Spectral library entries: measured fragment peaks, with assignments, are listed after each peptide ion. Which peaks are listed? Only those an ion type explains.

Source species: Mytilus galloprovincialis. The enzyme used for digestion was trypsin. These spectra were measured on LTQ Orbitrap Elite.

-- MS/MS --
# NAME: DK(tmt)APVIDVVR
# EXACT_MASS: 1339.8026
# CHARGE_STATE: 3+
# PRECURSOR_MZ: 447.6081
n	Product m/z	Rel. Int. %	Annotation
1	158.093	8	y1-NH3
2	169.133	28	internal-PV-CO
3	175.119	20	y1
4	197.128	12	internal-PV
5	229.118	6	internal-ID
6	230.170	41	tag ion
7	257.161	12	y2-NH3
8	328.188	11	internal-VID
9	373.255	33	y3
10	425.239	6	internal-PVID
11	429.303	8	internal-K(tmt)A
12	471.257	4	y4-NH3
13	473.292	100	b2
14	488.283	45	y4
15	516.335	32	a3
16	544.329	79	b3
17	601.367	72	y5
18	700.435	47	y6
19	712.456	10	a5
20	740.450	9	b5
21	797.488	46	y7
Confidence: 99%